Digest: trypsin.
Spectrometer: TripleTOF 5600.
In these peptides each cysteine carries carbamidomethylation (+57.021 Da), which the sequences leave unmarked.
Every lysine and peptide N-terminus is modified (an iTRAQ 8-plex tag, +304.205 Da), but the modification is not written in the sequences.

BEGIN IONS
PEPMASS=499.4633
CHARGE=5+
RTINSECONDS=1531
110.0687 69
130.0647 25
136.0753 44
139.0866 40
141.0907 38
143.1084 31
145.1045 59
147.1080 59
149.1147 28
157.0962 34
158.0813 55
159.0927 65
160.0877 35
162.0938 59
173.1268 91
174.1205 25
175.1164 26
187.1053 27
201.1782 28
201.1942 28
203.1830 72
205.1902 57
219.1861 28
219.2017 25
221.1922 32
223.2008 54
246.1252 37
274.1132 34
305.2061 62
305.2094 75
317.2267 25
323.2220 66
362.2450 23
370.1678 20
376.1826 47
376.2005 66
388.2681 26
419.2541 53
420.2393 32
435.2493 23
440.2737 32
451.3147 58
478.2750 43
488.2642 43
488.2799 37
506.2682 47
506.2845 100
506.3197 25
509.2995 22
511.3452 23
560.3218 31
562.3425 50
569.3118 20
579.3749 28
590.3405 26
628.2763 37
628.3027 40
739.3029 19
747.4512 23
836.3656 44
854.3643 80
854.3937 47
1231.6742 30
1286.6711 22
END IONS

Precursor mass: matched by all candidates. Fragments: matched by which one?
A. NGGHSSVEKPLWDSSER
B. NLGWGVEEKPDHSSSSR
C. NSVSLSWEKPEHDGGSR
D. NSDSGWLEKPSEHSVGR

NSVSLSWEKPEHDGGSR, candidate C.

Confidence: firm, 99%
Fragment annotation: 506.2845 is b2 | 854.3643 is y8 | 305.2094 is cleaved tag | 110.0687 is immonium H | 376.2005 is y4 | 159.0927 is immonium W | 419.2541 is b1 | 836.3656 is y8-H2O | 488.2799 is b2-H2O | 628.2763 is y6 | 160.0877 is y3^2 | 175.1164 is y1 | 1286.6711 is y9 | 739.3029 is y7-H2O